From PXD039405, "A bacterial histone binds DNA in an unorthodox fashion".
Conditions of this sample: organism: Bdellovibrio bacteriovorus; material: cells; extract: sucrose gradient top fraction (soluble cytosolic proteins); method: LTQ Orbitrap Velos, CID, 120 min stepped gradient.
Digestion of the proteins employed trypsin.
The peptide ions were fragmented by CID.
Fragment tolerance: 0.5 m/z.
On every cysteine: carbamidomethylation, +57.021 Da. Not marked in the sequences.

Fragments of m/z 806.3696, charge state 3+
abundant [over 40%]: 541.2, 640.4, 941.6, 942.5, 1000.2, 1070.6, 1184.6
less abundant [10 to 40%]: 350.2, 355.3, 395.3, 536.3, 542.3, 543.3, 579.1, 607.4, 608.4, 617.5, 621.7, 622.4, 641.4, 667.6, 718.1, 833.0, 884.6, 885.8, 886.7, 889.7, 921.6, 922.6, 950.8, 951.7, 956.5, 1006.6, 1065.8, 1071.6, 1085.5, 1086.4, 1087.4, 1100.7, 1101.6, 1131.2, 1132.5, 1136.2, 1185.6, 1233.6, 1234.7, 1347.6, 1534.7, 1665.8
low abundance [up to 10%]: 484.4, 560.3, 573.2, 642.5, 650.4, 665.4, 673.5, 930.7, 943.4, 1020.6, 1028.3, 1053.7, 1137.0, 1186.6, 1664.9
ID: GVMMVEHGDEVYEGMIVGEHAK, probability 0.99
Modifications: none
Elemental formula: C103H161N27O34S3
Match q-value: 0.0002
Organism: Bdellovibrio bacteriovorus
Observed mass: 2416.087 Da
Residues the ladder does not order: G1-V2, H7-D9
Annotated peaks: y3+ = 355.3; y4+ = 484.4; y5+ = 541.2; y5+ isotope = 542.3; y11++ = 617.5; y6-H2O+ = 622.4; y6+ = 640.4; y6+ isotope = 641.4; b12-H2O++ = 665.4; b15++ = 833.0; y8+ = 884.6; y16++ = 885.8; b16++ = 889.7; b17-NH3++ = 930.7; y9+ = 941.6; y9+ isotope = 942.5; y17++ = 950.8; b9+ = 956.5; y18++ = 1000.2; y19++ = 1065.8; y10+ = 1070.6; y10+ isotope = 1071.6; b10+ = 1085.5; b10+ isotope = 1086.4; b20++ = 1100.7; y20++ = 1131.2; b21++ = 1136.2; b11+ = 1184.6; b11+ isotope = 1185.6; y11+ = 1233.6; y11+ isotope = 1234.7; b12+ = 1347.6; b15+ = 1664.9